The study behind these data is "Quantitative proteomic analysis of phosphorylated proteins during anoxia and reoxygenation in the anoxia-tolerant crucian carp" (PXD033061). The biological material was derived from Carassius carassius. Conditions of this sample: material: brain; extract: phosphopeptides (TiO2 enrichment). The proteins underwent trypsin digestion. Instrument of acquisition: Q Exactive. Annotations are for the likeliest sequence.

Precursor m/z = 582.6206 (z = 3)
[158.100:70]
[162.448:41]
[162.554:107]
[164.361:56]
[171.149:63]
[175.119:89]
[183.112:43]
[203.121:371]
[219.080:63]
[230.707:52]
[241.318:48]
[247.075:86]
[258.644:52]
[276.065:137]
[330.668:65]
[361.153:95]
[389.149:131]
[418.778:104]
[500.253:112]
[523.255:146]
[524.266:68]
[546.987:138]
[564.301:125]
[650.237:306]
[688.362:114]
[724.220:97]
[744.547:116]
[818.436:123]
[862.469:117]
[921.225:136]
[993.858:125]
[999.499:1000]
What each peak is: 175.119 -> y1; 203.121 -> a2; 276.065 -> int. C[+57.0215]D; 330.668 -> y5 2+; 389.149 -> int. C[+57.0215]DI; 500.253 -> y8 2+; 564.301 -> y9 2+; 999.499 -> y8
Best candidate: MVC[+57.0215]DIKPEIHANYR (very likely, 90%)
Theoretical neutral mass: 1744.8389 Da
Error: +0.6 ppm
Matched intensity: 46%
Backbone bonds with an ion: 4 of 13
Measured neutral mass: 1744.840 Da
Stretches of unproven order: M1-I5, P7-I9, H10-Y13